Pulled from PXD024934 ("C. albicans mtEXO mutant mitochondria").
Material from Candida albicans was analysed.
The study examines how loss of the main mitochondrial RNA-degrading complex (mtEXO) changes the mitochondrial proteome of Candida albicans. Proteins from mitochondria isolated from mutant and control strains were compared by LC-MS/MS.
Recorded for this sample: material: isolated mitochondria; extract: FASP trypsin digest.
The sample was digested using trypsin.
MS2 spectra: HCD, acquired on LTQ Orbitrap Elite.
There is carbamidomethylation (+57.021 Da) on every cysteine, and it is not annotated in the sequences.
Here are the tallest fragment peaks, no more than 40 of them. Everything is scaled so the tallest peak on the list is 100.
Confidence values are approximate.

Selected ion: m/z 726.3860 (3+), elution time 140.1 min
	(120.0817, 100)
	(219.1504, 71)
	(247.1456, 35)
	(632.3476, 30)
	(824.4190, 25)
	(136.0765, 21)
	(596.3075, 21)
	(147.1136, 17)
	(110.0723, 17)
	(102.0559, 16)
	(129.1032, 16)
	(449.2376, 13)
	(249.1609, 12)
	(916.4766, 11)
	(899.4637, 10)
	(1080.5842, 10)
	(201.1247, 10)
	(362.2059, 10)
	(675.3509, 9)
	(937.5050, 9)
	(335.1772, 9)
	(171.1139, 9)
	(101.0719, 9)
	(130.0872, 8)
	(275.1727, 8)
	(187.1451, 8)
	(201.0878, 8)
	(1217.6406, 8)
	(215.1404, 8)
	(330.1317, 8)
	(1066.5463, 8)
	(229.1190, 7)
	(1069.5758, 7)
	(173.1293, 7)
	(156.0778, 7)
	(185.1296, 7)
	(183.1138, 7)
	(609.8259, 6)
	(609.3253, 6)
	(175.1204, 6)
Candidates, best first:
1. FVVTAN[Deamidated]DVIHSFTIPSLGMK [0.80]
Measured neutral mass: 2176.136 Da
Fragment ions:
Imm-H 110.0723
Imm-F 120.0817
y1-H2O 129.1032
y1-NH3 130.0872
y1 147.1136
internal-LG 171.1139
internal-VT-CO 173.1293
internal-VT-H2O 183.1138
internal-TI-CO 187.1451
internal-VT 201.1247
internal-TI 215.1404
a2 219.1504
b2 247.1456
internal-N[Deamidated]DV 330.1317
y3 335.1772
y11++ 609.3253
y11++ isotope 609.8259
y6 632.3476
y17++ 916.4766
y10 1080.5842
y11 1217.6406